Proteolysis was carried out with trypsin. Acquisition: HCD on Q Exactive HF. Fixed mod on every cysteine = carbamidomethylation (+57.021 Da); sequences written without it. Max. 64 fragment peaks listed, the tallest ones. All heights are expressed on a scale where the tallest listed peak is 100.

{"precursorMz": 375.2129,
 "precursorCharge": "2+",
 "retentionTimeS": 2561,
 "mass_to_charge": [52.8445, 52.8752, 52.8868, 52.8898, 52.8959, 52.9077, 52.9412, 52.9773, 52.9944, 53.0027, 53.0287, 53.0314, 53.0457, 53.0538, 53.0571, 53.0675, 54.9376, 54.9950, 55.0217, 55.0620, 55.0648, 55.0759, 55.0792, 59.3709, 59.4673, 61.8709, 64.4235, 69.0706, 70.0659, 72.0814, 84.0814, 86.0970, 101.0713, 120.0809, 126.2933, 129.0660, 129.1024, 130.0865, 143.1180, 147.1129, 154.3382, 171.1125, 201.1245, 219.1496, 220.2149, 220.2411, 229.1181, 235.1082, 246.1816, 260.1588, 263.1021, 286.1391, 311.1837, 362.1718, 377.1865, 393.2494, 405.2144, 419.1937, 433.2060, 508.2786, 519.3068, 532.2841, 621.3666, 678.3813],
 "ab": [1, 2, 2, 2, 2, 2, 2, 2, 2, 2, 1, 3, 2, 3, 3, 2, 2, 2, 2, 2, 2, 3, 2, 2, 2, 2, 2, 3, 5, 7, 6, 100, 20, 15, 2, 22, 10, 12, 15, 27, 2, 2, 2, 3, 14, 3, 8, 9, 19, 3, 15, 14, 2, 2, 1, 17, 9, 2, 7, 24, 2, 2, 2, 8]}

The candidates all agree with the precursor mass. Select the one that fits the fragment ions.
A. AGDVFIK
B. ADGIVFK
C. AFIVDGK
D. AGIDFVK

Chosen: D (AGIDFVK). How many b and y ions match? 5 for A, 3 for B, 2 for C and 8 for D.

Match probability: 0.99
Peak annotations:
72.08 imm. V
84.08 imm. K-NH3
86.10 imm. L/I
101.07 a(2)
120.08 imm. F
129.07 b(2)
129.10 y(1)-H2O
130.09 y(1)-NH3
143.12 int. GI-CO
147.11 y(1)
171.11 int. GI
201.12 int. ID-CO
229.12 int. ID
235.11 int. DF-CO
246.18 y(2)
263.10 int. DF
286.14 int. GID
311.18 y(5)²⁺
362.17 int. DFV
393.25 y(3)
433.21 int. GIDF
508.28 y(4)
621.37 y(5)
678.38 y(6)